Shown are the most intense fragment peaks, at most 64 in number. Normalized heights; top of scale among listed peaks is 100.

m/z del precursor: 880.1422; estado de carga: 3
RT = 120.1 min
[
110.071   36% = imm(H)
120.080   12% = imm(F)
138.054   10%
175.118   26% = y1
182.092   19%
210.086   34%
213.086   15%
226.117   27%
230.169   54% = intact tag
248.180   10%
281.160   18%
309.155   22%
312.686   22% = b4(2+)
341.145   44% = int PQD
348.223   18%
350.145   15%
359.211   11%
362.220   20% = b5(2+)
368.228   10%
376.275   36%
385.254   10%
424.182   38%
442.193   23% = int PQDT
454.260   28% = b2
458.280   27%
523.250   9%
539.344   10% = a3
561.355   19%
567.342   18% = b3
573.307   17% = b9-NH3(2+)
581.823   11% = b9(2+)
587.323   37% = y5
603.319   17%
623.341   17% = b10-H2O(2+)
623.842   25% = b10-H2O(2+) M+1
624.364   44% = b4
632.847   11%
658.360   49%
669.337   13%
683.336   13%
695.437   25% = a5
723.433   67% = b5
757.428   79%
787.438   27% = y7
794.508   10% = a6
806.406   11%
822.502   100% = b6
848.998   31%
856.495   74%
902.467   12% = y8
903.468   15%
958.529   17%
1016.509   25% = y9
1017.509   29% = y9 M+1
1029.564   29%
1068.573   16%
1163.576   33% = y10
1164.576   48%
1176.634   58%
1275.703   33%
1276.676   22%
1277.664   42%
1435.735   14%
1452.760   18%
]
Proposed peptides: {"[TMT6plex]-SHIGVVPQDTVLFNDTVANNIR": "99%"}
Chemical formula: C113[13C]4H189N32[15N]O36
Precursor mass error: -1.1 ppm
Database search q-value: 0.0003
Measured neutral mass: 2637.405 Da
Residues whose order the peaks leave open: S1-H2, P7-D9, T10-L12, T16-V17, A18-I21

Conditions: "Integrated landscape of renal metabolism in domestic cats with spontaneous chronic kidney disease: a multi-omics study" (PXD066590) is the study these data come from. This one is from Felis catus. Sample conditions: material: kidney cortex. For digestion, trypsin was used. Instrument of acquisition: Orbitrap Fusion Lumos.